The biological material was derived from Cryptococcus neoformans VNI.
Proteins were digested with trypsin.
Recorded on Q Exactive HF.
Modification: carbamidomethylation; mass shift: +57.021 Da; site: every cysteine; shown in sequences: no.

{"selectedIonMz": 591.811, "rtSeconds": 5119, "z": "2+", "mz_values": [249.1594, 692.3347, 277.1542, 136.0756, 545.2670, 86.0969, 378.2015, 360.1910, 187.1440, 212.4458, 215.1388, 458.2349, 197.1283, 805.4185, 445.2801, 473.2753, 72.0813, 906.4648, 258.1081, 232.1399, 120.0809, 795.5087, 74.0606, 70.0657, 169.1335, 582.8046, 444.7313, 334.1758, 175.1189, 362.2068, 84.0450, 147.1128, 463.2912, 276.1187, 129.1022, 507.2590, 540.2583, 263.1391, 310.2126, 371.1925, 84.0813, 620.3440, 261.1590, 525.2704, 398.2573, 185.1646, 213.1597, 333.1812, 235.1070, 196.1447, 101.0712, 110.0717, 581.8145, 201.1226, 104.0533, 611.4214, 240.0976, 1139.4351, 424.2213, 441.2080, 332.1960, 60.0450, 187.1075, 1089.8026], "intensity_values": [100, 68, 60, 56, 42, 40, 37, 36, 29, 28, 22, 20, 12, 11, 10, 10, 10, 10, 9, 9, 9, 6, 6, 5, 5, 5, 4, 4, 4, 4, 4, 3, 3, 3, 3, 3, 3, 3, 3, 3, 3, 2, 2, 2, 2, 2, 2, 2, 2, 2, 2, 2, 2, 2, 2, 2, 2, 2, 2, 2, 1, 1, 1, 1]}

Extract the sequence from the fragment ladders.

The precursor, m/z 591.811 with charge state 2+, has neutral mass 1181.607 Da.

Here is the y series, read from the C-terminus and starting from water plus a proton (19.018):
y1 175.1189: +156.1011 = R
y2 232.1399: +57.0210 = G
y4 458.2349: +226.0950 = perhaps E + P (order unknown)
y5 545.2670: +87.0321 = S
y6 692.3347: +147.0677 = F
y7 805.4185: +113.0838 = L/I
y8 906.4648: +101.0463 = T
From the last y ion to the whole peptide (MH+): 276.15 = perhaps L/I + Y (order unknown)

b series, reading in from the N-terminus, initial value a proton (1.007):
b2 277.1542: +276.1469 = perhaps L/I + Y (order unknown)
b3 378.2015: +101.0473 = T

These singly charged ions give only part of the sequence: [276.1469]TLFS[226.0950]GR. L is written for L/I.

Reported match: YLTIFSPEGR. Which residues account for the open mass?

276.1469 = YL (calculated 276.147)
226.0950 = PE (calculated 226.095)
The peptide's calculated mass is 1181.608 Da.

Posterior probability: 0.99
Peak assignments:
60.0450	imm. S
70.0657	imm. P
74.0606	imm. T
84.0450	imm. E-H2O
86.0969	imm. L/I
120.0809	imm. F
136.0756	imm. Y
175.1189	y1
187.1440	int. LT-CO
197.1283	int. LT-H2O
215.1388	int. LT
232.1399	y2
235.1070	int. FS
249.1594	a2
261.1590	int. IF
277.1542	b2
360.1910	b3-H2O
362.2068	int. TIF
378.2015	b3
441.2080	y4-NH3
444.7313	y8-H2O²⁺
458.2349	y4
473.2753	b4-H2O
545.2670	y5
582.8046	prec-H2O²⁺
620.3440	b5-H2O
692.3347	y6
805.4185	y7
906.4648	y8